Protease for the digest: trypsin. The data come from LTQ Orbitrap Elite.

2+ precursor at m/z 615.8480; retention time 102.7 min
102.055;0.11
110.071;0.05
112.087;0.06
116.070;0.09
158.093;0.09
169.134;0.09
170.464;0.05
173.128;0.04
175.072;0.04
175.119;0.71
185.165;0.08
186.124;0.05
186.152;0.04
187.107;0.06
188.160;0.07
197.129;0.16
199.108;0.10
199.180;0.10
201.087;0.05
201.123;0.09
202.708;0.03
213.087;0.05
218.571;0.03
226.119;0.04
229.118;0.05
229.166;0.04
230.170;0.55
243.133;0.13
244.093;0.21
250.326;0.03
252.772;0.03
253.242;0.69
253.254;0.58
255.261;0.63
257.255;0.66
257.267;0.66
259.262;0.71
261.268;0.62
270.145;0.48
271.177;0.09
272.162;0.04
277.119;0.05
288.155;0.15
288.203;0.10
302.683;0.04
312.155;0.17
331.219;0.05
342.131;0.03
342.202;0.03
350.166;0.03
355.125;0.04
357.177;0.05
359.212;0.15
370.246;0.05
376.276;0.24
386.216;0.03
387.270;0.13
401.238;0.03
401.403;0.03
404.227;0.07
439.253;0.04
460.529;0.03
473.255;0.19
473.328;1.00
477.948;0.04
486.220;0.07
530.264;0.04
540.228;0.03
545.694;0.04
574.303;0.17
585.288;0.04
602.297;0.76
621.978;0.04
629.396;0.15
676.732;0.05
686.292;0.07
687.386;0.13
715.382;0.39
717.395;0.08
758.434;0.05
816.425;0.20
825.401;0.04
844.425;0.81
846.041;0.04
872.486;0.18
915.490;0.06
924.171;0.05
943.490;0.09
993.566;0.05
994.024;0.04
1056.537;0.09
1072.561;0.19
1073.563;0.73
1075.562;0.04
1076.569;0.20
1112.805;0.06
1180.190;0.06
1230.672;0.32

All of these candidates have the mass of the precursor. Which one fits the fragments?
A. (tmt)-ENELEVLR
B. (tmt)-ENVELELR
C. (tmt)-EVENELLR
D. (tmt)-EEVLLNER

A. Per candidate, the matched b and y ions number 12 for A, 7 for B, 5 for C and 3 for D.

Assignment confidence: 99%
Peak assignments: [(175.119, "y1"), (288.203, "y2"), (387.270, "y3"), (629.396, "y5"), (758.434, "y6"), (872.486, "y7"), (359.212, "b1"), (473.255, "b2"), (602.297, "b3"), (715.382, "b4"), (844.425, "b5"), (943.490, "b6"), (158.093, "y1-NH3"), (271.177, "y2-NH3"), (370.246, "y3-NH3"), (331.219, "a1"), (574.303, "a3"), (687.386, "a4"), (816.425, "a5"), (342.202, "internal LEV"), (357.177, "internal NEL"), (486.220, "internal NELE"), (102.055, "imm(E)"), (112.087, "imm(R-NH3)"), (230.170, "intact tag")]